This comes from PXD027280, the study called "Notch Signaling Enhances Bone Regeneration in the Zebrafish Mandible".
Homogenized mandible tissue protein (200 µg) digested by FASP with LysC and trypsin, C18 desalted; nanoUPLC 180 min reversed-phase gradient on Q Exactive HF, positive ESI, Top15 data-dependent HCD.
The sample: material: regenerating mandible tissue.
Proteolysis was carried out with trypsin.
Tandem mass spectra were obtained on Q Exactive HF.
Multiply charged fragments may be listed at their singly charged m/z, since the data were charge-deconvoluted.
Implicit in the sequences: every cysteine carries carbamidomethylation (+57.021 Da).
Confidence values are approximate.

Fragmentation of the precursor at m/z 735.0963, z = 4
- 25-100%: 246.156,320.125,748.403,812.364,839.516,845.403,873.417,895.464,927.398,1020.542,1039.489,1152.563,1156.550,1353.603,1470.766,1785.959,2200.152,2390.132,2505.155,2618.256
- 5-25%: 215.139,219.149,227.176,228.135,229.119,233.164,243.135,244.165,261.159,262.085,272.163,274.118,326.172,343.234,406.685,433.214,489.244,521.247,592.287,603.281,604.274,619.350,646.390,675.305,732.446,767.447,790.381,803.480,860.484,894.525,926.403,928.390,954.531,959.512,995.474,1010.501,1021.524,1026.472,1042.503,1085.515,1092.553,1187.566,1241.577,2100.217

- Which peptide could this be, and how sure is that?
  DGFLDATEVSHWILPTEVDHADNEAR (0.99)

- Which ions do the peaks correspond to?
  y2+	246.156
b3+	320.125
y7++	406.685
b4+	433.214
y4+	489.244
y5+	604.274
y6+	675.305
y14++	790.381
y7+	812.364
y23+++	873.417
y8+	927.398
y17++	995.474
y9+	1026.472
y12+	1353.603
y21+	2390.132
y22+	2505.155
y23+	2618.256

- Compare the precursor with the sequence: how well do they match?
  Calculated m/z: 735.0967; error: -0.5 ppm.